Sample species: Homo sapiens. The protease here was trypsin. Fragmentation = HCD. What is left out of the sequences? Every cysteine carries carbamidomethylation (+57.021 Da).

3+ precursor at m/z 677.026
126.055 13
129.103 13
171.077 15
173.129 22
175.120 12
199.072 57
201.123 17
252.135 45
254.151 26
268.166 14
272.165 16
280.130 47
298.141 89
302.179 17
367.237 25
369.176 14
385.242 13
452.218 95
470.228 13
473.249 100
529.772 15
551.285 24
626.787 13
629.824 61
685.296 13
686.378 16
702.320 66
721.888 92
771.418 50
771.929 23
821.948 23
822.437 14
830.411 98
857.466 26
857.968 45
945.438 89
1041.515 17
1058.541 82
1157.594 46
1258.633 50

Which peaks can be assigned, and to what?
int TV-CO (173.129), y1+ (175.120), b2-H2O+ (199.072), int TV (201.123), b3-H2O+ (298.141), b4-H2O+ (369.176), b5-H2O+ (470.228), y4+ (473.249), y9++ (529.772), y11++ (629.824), y6-NH3+ (685.296), y12++ (686.378), y6+ (702.320), y13++ (721.888), b8+ (771.418), y15++ (821.948), y7+ (830.411), y16++ (857.466), y16++ iso1 (857.968), y8+ (945.438), y9-NH3+ (1041.515), y9+ (1058.541), y10+ (1157.594), y11+ (1258.633)

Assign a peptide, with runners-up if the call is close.
ESVATVALTVLDKNDNSPR 0.99

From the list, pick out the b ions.
b8.

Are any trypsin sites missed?
No cut occurred after K13, so the count is 1.